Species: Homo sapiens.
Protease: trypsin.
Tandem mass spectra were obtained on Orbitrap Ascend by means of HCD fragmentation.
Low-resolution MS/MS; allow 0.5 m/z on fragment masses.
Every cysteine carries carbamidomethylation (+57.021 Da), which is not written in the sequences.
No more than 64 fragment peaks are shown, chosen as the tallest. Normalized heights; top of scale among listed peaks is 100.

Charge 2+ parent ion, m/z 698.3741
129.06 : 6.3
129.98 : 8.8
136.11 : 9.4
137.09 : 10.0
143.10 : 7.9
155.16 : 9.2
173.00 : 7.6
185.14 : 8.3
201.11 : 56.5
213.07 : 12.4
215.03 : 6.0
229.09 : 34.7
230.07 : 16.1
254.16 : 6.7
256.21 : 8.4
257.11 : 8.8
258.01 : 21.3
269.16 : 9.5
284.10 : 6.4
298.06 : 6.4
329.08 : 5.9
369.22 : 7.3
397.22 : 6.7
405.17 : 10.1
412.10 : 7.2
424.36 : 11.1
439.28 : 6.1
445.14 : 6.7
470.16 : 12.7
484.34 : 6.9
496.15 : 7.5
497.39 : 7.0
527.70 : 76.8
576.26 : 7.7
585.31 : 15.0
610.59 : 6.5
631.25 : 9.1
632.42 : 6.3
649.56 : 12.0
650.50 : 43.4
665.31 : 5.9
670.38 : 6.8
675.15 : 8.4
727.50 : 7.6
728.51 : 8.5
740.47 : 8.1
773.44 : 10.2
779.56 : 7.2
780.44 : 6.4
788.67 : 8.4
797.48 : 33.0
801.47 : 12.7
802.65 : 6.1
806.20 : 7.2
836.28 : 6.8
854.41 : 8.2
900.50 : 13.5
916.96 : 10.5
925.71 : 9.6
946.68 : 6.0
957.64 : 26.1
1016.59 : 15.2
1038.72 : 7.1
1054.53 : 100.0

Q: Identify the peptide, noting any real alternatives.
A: DLLPCFPEGLVK[Label:13C(6)15N(2)] - 0.99

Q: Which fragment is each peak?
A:
| m/z | ion |
|---|---|
| 137.09 | y1-H2O |
| 155.16 | y1 |
| 201.11 | a2 |
| 229.09 | b2 |
| 254.16 | y2 |
| 424.36 | y4 |
| 439.28 | b4 |
| 527.70 | y9²⁺ |
| 650.50 | y6 |
| 728.51 | b6-H2O |
| 779.56 | y7-H2O |
| 797.48 | y7 |
| 957.64 | y8 |
| 1054.53 | y9 |